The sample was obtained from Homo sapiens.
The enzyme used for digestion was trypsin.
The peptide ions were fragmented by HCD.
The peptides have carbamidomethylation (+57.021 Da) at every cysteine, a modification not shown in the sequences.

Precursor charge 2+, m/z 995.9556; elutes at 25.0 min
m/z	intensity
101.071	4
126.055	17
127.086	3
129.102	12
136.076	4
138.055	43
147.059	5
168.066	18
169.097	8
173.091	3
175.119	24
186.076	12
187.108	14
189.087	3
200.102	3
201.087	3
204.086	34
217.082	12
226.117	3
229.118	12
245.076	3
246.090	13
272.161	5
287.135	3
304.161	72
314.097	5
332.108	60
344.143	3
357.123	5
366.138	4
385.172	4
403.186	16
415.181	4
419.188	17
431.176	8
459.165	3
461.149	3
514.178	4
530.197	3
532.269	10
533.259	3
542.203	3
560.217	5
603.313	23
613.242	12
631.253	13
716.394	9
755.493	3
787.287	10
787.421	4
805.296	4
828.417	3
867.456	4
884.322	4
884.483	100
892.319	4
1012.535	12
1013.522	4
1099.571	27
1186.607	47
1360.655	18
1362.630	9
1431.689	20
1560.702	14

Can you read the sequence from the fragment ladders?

The 2+ precursor at m/z 995.9556 corresponds to a neutral mass of 1989.897 Da.

y ions read from the C-terminal end; the starting point is water plus a proton (19.018):
y1 175.119: +156.101 = R
y2 304.161: +129.042 = E
y3 419.188: +115.027 = D
y4 532.269: +113.081 = L/I
y5 603.313: +71.044 = A
y6 716.394: +113.081 = L/I
y7 787.421: +71.027 = A
y8 884.483: +97.062 = P
y9 1012.535: +128.052 = Q
y10 1099.571: +87.036 = S
y11 1186.607: +87.036 = S
The last y ion falls 804.30 short of MH+, which corresponds to an unresolved gap

b series read N-terminus first; origin at a proton (1.007):
b(n) 805.296: +804.289 = an unresolved gap
b(n) 892.319: +87.023 = S

What the steps support is [804.289]SSQPALALDER; they leave the rest open. Leu and Ile weigh the same, so both are written L.

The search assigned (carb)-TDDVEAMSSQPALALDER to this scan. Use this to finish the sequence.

804.289: (carb)-TDDVEAM, 804.296 by calculation
The whole peptide comes to 1989.895 Da, against 1989.897 measured.

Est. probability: 0.99
Assigned peaks: 101.071 (imm(Q)) | 169.097 (internal PA) | 173.091 (internal EA-CO) | 175.119 (y1) | 201.087 (internal EA) | 217.082 (internal DE-CO) | 226.117 (internal QP) | 229.118 (internal VE) | 245.076 (internal DE) | 287.135 (y2-NH3) | 304.161 (y2) | 344.143 (internal DVE) | 415.181 (internal DVEA) | 419.188 (y3) | 532.269 (y4) | 603.313 (y5) | 716.394 (y6) | 787.287 (b7-H2O) | 787.421 (y7) | 805.296 (b7) | 867.456 (y8-NH3) | 884.483 (y8) | 892.319 (b8) | 1012.535 (y9) | 1099.571 (y10) | 1186.607 (y11)